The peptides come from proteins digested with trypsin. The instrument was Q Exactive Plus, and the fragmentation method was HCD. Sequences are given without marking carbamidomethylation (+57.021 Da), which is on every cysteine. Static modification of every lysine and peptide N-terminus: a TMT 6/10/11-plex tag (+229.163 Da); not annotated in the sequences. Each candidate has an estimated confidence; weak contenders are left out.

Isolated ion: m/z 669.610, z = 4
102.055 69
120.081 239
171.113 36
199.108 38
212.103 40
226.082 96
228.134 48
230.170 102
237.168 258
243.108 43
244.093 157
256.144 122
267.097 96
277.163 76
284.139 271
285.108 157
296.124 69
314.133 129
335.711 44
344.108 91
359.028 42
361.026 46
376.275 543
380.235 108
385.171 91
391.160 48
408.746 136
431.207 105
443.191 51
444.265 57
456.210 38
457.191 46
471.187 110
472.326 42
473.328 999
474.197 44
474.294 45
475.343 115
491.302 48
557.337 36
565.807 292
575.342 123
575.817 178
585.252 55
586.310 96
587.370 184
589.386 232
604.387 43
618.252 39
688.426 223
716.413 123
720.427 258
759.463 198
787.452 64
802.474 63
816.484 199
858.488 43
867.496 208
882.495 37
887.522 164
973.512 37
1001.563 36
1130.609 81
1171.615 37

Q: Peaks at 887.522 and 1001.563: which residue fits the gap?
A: Gap 114.041: asparagine (N), residue mass 114.043.

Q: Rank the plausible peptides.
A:
1) MLTLAGANEFLNPTDAAENPK (prob. 99%)

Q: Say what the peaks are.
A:
mz,ion
102.06,imm E
120.08,imm F
171.11,int PT-CO
199.11,int PT
212.10,int NP
226.08,int NE-H2O
228.13,int LN
230.17,tag ion
237.17,y2^2
243.11,int GAN
244.09,int NE
296.12,int PTD-H2O
314.13,int PTD
376.28,y1
385.17,int PTDA
391.16,int NEF
456.21,int PTDAA
473.33,y2
474.29,b2
557.34,b3-H2O
575.34,b3
585.25,int PTDAAE
586.31,y9^2
587.37,y3
688.43,b4
716.41,y4
759.46,b5
787.45,y5
816.48,b6
858.49,y6
887.52,b7
973.51,y7
1001.56,b8
1130.61,b9
1171.62,y9

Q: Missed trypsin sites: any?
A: None.

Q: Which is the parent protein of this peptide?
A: Uncharacterized protein (DQK91_20850, A0A6P1ZBG6), residues 10 to 30.

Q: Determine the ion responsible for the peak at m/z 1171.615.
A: m/z 1171.615 is due to y9, that is, the last 9 residues (PTDAAENPK), charge 1+.

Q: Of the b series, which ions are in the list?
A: b2, b3, b4, b5, b6, b7, b8 and b9.